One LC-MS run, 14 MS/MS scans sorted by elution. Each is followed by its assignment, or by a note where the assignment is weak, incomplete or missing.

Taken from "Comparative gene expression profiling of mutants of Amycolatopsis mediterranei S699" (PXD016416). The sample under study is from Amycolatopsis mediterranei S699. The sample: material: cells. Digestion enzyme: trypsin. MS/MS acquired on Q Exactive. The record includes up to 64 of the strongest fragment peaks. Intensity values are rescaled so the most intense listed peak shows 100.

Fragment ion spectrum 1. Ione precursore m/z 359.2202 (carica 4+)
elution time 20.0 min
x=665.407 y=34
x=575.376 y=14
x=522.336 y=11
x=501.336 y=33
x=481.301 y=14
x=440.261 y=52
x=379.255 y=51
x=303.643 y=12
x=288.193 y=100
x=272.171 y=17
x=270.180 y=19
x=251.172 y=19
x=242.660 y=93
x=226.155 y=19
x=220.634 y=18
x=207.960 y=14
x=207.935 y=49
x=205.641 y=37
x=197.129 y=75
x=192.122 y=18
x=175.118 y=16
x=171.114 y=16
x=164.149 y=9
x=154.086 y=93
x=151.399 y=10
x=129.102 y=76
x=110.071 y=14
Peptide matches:
* KSEKPAKPKPAPR, 0.90
Chemical formula: C64H112N20O17; Matched intensity: 16%; Precursor neutral mass: 1432.852 Da; Stretches of unproven order: K1-K4, P5-K7, P8-K9, P10-A11
Assigned peaks: y1 175.118, y4++ 220.634, y2 272.171, y4 440.261, y9++ 481.301, y6 665.407

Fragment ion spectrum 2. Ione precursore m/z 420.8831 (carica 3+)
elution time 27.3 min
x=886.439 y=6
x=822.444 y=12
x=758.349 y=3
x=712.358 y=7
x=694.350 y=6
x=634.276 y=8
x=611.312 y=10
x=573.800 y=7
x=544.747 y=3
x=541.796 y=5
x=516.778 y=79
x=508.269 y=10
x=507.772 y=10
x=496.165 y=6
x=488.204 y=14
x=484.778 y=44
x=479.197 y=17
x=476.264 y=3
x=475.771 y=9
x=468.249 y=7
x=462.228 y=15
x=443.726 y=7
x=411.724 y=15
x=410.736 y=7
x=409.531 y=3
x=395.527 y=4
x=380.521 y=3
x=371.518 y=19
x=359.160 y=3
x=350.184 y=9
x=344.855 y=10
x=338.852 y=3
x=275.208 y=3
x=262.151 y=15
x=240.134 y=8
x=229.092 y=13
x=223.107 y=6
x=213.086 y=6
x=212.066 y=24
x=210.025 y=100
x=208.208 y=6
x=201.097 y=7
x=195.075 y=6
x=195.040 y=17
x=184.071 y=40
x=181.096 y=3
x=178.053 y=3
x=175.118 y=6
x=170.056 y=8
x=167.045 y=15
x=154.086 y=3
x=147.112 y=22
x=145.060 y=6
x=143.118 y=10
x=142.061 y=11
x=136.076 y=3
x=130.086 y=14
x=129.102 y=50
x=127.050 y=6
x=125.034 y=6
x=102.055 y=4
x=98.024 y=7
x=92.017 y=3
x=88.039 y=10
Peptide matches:
* NNPDRLEM[Oxidation]KK, 0.99
Chemical formula: C51H89N17O18S; Matched intensity: 42%; Precursor neutral mass: 1259.627 Da; Stretches of unproven order: R5-M8
Assigned peaks: imm D 88.039, imm E 102.055, y1-H2O 129.102, y1-NH3 130.086, y1 147.112, a2 201.097, b2-NH3 212.066, b2 229.092, y2 275.208, y8+++ 344.855, y6++ 410.736, y7++ 468.249, y8-CH4SO++ 484.778, y8-H2O++ 507.772, y8-NH3++ 508.269, y8++ 516.778, y9-CH4SO++ 541.796, y9++ 573.800, internal PDRLE 611.312, internal PDRLEM[Oxidation] 758.349

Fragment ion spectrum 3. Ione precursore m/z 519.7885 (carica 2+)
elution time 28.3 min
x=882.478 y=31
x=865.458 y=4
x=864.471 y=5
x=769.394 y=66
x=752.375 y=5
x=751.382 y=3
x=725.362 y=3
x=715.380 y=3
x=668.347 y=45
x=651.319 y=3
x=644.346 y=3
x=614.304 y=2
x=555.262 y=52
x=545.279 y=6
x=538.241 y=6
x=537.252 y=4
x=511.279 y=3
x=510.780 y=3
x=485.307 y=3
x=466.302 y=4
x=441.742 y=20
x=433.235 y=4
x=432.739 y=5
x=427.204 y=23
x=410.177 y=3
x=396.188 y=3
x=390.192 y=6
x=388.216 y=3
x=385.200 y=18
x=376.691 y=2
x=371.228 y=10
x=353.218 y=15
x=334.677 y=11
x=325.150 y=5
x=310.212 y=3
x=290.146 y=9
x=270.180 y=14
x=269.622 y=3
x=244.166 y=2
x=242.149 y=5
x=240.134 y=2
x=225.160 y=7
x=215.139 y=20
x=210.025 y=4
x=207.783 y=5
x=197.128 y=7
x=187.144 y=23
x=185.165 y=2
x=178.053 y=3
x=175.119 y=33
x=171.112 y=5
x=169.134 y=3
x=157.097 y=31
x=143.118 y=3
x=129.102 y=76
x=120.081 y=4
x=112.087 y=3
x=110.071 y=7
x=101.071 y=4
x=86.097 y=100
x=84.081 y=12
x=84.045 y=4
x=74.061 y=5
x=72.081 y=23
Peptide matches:
* GVLTIQHDR, 0.99
Chemical formula: C44H75N15O14; Matched intensity: 86%; Precursor neutral mass: 1037.562 Da; Stretches of unproven order: G1-V2
Assigned peaks: imm V 72.081, imm T 74.061, imm Q-NH3 84.045, imm L/I 86.097, imm Q 101.071, imm H 110.071, imm R-NH3 112.087, a2 129.102, b2 157.097, y1 175.119, internal LT-CO 187.144, internal LT-H2O 197.128, internal LT 215.139, internal IQ 242.149, y4-NH3++ 269.622, b3 270.180, y2 290.146, y5++ 334.677, b4-H2O 353.218, b4 371.228, y6-NH3++ 376.691, y6++ 385.200, y3-NH3 410.177, y3 427.204, y7++ 441.742, b5-H2O 466.302, p-H2O++ 510.780, p-NH3++ 511.279, y4-H2O 537.252, y4-NH3 538.241, y4 555.262, y5-NH3 651.319, y5 668.347, y6-H2O 751.382, y6 769.394, y7-NH3 865.458, y7 882.478

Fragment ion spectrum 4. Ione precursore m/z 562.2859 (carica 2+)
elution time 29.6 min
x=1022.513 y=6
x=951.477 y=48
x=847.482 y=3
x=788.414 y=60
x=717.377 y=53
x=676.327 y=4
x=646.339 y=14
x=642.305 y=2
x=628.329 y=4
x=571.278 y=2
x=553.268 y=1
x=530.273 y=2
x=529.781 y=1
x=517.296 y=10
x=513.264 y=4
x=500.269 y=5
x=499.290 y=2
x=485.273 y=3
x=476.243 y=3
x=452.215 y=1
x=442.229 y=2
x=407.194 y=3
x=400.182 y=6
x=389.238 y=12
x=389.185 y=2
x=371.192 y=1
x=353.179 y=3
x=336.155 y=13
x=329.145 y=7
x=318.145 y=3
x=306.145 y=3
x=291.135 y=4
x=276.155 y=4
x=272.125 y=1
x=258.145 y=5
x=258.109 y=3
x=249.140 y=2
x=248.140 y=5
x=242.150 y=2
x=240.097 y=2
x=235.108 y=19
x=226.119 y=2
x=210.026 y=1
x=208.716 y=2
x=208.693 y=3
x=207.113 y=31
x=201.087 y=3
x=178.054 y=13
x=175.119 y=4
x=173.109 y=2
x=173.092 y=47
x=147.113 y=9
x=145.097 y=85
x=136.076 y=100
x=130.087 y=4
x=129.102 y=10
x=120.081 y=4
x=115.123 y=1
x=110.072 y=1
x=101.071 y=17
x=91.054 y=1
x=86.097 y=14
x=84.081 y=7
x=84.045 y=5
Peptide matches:
* TAYAAEQLEK, 0.99
Chemical formula: C49H78N12O18; Matched intensity: 90%; Precursor neutral mass: 1122.557 Da; Stretches of unproven order: none
Assigned peaks: imm E-H2O 84.045, imm K-NH3 84.081, imm L/I 86.097, imm Q 101.071, y1-H2O 129.102, y1-NH3 130.087, imm Y 136.076, a2 145.097, y1 147.113, b2 173.092, internal AE 201.087, internal AY-CO 207.113, internal AY 235.108, internal EQ-H2O 240.097, internal QL 242.150, internal EQ 258.109, y2-H2O 258.145, internal AAE 272.125, y2 276.155, internal AYA 306.145, b3-H2O 318.145, internal AEQ 329.145, b3 336.155, internal EQL-H2O 353.179, internal EQL 371.192, b4-H2O 389.185, y3 389.238, internal AAEQ 400.182, b4 407.194, internal AEQL 442.229, y8++ 476.243, y4-H2O 499.290, y4-NH3 500.269, y4 517.296, y5-H2O 628.329, y5 646.339, y6 717.377, y7 788.414, y8 951.477, y9 1022.513

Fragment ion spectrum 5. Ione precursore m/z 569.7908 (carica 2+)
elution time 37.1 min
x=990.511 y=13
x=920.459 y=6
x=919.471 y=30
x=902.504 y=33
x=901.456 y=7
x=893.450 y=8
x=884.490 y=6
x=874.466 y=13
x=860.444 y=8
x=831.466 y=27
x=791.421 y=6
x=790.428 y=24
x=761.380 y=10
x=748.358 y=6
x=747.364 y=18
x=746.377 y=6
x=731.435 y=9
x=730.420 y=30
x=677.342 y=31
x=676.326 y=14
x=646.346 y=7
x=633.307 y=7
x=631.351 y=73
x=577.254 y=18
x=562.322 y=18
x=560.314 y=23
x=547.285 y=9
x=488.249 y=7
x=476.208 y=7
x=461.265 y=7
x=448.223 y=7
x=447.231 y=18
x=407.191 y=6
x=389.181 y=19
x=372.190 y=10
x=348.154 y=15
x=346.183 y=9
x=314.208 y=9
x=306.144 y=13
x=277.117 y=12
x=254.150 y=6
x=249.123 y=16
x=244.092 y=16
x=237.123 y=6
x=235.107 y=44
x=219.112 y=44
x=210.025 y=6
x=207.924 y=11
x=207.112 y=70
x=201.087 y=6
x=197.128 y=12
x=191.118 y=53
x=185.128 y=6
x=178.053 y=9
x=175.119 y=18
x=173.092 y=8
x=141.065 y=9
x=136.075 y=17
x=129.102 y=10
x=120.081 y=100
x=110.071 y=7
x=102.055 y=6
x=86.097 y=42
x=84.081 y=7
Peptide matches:
* YTLDVVESGR, 0.90
* FAELDTSNLK picked at isotope +1, 0.05
Chemical formula: C49H79N13O18; Matched intensity: 13%; Precursor neutral mass: 1137.567 Da; Stretches of unproven order: Y1-T2, E7-G9
Assigned peaks for the leading candidate: imm L/I 86.097, imm E 102.055, imm Y 136.075, y1 175.119, a2 237.123, y7-H2O++ 372.190, y4 448.223, y5 547.285, y6 646.346, y7 761.380, y8 874.466
Apparently also in the isolation window: SFATVAITGNR (2+), giving b2 235.107, b3 306.144, y3 346.183, b4 407.191, y4 447.231, y5 560.314, y6 631.351, y7 730.420, y8 831.466, y9 902.504

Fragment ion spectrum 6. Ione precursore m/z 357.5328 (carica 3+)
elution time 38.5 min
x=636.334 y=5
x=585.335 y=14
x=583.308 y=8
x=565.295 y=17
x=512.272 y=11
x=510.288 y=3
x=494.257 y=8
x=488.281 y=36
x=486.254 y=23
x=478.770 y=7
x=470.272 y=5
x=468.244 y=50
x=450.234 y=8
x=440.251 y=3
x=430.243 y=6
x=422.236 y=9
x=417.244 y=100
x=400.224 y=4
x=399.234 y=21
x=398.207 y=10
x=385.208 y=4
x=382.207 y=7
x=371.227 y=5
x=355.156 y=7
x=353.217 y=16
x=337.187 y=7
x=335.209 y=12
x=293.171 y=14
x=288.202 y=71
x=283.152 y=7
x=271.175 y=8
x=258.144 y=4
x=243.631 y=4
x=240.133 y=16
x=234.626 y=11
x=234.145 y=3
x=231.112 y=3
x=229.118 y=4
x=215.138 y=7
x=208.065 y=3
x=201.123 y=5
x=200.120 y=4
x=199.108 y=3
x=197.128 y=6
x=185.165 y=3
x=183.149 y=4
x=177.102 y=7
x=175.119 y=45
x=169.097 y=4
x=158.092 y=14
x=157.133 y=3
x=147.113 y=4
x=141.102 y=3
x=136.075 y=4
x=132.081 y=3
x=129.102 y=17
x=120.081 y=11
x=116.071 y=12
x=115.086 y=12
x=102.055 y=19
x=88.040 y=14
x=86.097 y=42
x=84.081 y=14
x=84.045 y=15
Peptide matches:
* EKLDPAELR, 0.99
Chemical formula: C46H79N13O16; Matched intensity: 74%; Precursor neutral mass: 1069.577 Da; Stretches of unproven order: E1-K2
Assigned peaks: imm E-H2O 84.045, imm K-NH3 84.081, imm L/I 86.097, imm D 88.040, a1 102.055, internal PA-CO 141.102, y1-NH3 158.092, internal PA 169.097, y1 175.119, y3-H2O++ 200.120, internal LD-CO 201.123, internal LD 229.118, b4-H2O++ 234.626, b2-H2O 240.133, b4++ 243.631, b2 258.144, y2-NH3 271.175, b5-H2O++ 283.152, y2 288.202, y5++ 293.171, b3-H2O 353.217, b3 371.227, y3-H2O 399.234, y3 417.244, b4-H2O 468.244, y4-H2O 470.272, b4 486.254, y4 488.281, b5-H2O 565.295, b5 583.308, y5 585.335, b6-H2O 636.334

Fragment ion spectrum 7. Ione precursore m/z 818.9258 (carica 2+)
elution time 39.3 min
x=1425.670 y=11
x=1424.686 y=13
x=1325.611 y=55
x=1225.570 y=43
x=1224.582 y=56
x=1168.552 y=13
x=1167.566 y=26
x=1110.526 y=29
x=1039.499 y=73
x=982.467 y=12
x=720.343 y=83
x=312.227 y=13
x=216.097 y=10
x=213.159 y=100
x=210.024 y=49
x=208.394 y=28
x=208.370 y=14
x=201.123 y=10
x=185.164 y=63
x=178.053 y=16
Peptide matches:
* LVVTGGAGYVGSVC[Carbamidomethyl]AAR, 0.99
Chemical formula: C70H117N21O22S; Matched intensity: 76%; Precursor neutral mass: 1635.837 Da; Stretches of unproven order: L1-V2, Y9-V10, G11-R17
Assigned peaks: a2 185.164, internal VT 201.123, b2 213.159, internal TGG 216.097, b3 312.227, y7 720.343, y9 982.467, y10 1039.499, y11 1110.526, y12 1167.566, y13 1224.582, y14 1325.611, y15 1424.686

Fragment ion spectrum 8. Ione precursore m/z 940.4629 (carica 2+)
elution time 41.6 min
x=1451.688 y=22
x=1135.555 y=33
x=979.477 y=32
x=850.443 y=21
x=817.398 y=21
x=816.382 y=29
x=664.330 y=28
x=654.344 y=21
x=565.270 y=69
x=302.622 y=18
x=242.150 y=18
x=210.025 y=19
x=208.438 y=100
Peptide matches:
* TSLQSNNGVESVVFENR, 0.90
Chemical formula: C78H126N24O30; Matched intensity: 47%; Precursor neutral mass: 1878.911 Da; Stretches of unproven order: T1-N7, G8-V9, S11-V12, F14-R17
Assigned peaks: internal LQ 242.150, y4 565.270, y5 664.330, y7 850.443, y8 979.477, y10 1135.555

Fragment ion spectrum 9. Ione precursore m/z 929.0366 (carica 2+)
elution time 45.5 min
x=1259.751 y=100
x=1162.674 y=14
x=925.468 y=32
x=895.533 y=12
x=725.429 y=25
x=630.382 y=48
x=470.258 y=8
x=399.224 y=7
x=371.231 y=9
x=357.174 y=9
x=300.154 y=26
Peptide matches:
* LADVAQPPAVAVPLATPAR, 0.90
Chemical formula: C84H141N23O24; Matched intensity: 89%; Precursor neutral mass: 1856.059 Da; Stretches of unproven order: L1-D3, P8-V10, A11-V12, P13-R19
Assigned peaks: b3 300.154, internal ADVA 357.174, a4 371.231, b4 399.224, b5 470.258, y13++ 630.382, y7 725.429, y9 895.533, y12 1162.674, y13 1259.751

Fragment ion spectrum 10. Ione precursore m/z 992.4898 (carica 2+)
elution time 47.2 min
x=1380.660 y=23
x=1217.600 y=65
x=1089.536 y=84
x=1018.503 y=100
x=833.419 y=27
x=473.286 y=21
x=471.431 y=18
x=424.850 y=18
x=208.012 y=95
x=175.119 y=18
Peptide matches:
* IATFGNYQAGQSC[Carbamidomethyl]IAVQR, 0.90
Chemical formula: C85H134N26O27S; Matched intensity: 72%; Precursor neutral mass: 1982.965 Da; Stretches of unproven order: I1-N6, G10-Q11, S12-I14, A15-Q17
Assigned peaks: y1 175.119, y4 473.286, y7 833.419, y9 1018.503, y10 1089.536, y11 1217.600, y12 1380.660

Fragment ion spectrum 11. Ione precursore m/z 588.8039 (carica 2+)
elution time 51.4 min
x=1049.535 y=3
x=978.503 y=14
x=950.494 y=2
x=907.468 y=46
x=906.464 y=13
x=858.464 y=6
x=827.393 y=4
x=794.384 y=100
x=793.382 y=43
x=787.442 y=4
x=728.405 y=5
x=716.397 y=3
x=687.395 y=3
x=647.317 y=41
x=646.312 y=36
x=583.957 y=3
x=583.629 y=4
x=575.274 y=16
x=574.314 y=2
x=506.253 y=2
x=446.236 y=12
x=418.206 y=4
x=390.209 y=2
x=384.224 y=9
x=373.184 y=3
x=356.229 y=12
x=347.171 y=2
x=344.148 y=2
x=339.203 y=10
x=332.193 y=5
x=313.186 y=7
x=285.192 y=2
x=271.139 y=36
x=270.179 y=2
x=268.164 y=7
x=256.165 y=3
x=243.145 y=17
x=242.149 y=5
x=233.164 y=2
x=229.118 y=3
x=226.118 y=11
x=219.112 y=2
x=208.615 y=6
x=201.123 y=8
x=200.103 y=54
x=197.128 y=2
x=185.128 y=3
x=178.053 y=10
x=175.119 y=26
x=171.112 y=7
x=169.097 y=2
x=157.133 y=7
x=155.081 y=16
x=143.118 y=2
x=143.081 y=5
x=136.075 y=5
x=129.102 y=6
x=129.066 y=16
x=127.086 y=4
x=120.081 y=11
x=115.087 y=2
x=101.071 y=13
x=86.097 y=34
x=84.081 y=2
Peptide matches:
* GAAALFAEAAER, 0.99
Chemical formula: C51H81N15O17; Matched intensity: 50%; Precursor neutral mass: 1175.593 Da; Stretches of unproven order: G1-A2, A9-E11
Assigned peaks: imm L/I 86.097, a2 101.071, internal AA-CO 115.087, imm F 120.081, b2 129.066, internal AA 143.081, internal AL-CO 157.133, y1 175.119, internal AL 185.128, b3 200.103, internal FA 219.112, a4 243.145, internal AAL 256.165, b4 271.139, internal ALF 332.193, a5 356.229, b5 384.224, y4 446.236, y5 575.274, y6 646.312, y7 793.382, y8 906.464

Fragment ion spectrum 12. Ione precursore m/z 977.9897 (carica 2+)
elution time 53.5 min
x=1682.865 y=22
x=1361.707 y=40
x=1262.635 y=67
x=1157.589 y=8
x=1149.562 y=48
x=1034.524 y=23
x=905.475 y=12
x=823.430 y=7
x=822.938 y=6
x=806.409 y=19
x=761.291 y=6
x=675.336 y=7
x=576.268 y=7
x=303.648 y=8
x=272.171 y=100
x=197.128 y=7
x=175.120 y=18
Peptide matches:
* LTESYVLDEVNQEFLR, 0.90
Chemical formula: C87H135N21O30; Matched intensity: 61%; Precursor neutral mass: 1953.965 Da; Stretches of unproven order: L1-Y5, L7-D8, N11-L15
Assigned peaks: y1 175.120, b2-H2O 197.128, b5-H2O 576.268, b6-H2O 675.336, y6 806.409, y7 905.475, y8 1034.524, b10 1149.562, y10 1262.635, y11 1361.707

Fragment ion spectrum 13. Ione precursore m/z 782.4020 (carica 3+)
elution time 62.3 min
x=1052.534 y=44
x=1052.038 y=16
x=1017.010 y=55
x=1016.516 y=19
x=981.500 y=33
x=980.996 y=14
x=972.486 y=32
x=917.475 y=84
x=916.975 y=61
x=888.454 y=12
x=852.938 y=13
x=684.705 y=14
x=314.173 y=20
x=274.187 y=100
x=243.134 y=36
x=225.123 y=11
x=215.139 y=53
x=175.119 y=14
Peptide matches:
* ELAAQGADVEATIRDLTTTDVR, 0.90
Chemical formula: C97H165N29O38; Matched intensity: 77%; Precursor neutral mass: 2344.184 Da; Stretches of unproven order: E1-L2, D8-D20
Assigned peaks: y1 175.119, a2 215.139, b2-H2O 225.123, b2 243.134, y2 274.187, b3 314.173, y15++ 852.938, y16++ 888.454, y17++ 916.975, y17++ iso1 917.475, y18-NH3++ 972.486, y18++ 980.996, y19++ 1016.516, y20++ 1052.038

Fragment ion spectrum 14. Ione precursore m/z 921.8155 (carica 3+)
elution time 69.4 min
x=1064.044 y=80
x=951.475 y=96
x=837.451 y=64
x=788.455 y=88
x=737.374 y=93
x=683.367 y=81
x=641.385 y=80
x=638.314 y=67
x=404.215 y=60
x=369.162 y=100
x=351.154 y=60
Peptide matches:
* LDGQVGIIGNGAGLVM[Oxidation]STLDVVAYAGEK, 0.60
* something else, 0.40
Precursor neutral mass: 2762.425 Da
Assigned peaks: y4 404.215, y6 638.314, b7 683.367, y7 737.374, y9 951.475